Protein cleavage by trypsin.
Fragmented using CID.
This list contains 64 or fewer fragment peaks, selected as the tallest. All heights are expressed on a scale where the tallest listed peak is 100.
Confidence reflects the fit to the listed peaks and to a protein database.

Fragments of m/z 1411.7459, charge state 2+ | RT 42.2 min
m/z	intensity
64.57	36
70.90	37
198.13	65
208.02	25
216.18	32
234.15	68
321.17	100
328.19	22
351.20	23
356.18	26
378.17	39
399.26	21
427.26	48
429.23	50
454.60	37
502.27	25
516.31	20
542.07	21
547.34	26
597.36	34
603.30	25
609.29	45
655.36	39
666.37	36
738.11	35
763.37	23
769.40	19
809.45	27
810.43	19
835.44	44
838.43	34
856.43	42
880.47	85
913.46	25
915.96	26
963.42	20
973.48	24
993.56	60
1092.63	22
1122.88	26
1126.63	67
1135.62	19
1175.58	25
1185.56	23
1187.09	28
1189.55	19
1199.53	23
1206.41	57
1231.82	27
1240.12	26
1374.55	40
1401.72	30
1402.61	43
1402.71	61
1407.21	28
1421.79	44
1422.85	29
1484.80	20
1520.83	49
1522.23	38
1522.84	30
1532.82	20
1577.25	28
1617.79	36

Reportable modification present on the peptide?
No reportable modification.

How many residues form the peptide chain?
26 residues in total.

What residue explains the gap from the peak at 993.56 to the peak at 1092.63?
Delta = 99.07; match: valine (V) (residue mass 99.07).

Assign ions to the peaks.
234.15 → y2
328.19 → b3
399.26 → a4
427.26 → b4
547.34 → y5
655.36 → b6
769.40 → b7
809.45 → y7
838.43 → b8-H2O
856.43 → b8
880.47 → y8
913.46 → b9
993.56 → y9
1092.63 → y10
1189.55 → b11
1401.72 → b13
1421.79 → y13
1520.83 → y14
1617.79 → b15

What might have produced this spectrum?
{"VDIVLDNSGFELVTDLVLADFLLSSK": "confident"}

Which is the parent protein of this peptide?
Sugar phosphate phosphatase (ARMT1, F6UY34), residues 321 to 346.